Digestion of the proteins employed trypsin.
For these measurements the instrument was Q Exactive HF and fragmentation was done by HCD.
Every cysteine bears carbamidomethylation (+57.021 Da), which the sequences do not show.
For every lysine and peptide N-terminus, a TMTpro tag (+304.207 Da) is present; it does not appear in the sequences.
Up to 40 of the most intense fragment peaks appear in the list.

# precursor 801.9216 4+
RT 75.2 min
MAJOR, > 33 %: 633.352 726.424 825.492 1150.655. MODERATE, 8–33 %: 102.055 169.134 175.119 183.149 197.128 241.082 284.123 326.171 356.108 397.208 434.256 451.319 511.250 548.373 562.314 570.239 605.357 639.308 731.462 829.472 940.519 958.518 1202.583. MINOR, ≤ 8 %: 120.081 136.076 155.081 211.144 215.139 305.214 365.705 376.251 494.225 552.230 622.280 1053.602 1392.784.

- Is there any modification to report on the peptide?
  None.

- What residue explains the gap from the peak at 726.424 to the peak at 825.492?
  The observed gap, 99.068, agrees with the residue mass of valine (V), 99.068.

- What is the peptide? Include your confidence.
  EQAPVEEDITPGELNQPIDVPQLNVR - 0.99

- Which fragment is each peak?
  175.119 y1, 726.424 y6, 825.492 y7, 940.519 y8, 1053.602 y9, 1150.655 y10, 434.256 b1, 562.314 b2, 633.352 b3, 829.472 b5, 958.518 b6, 1202.583 b8, 605.357 a3, 155.081 internal-PG, 169.134 internal-PV-CO, 183.149 internal-PI-CO, 197.128 internal-PV, 211.144 internal-PI, 215.139 internal-IT, 284.123 internal-PGE, 326.171 internal-PVE, 397.208 internal-APVE, 511.250 internal-PGELN, 570.239 internal-PVEED, 639.308 internal-PGELNQ, 102.055 imm(E), 305.214 intact tag

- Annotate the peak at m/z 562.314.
  The peak at m/z 562.314 belongs to b2, i.e. the first 2 residues (EQ), charge 1+.

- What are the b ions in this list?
  b1, b2, b3, b5, b6 and b8.

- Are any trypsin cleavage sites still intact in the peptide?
  The peptide contains none.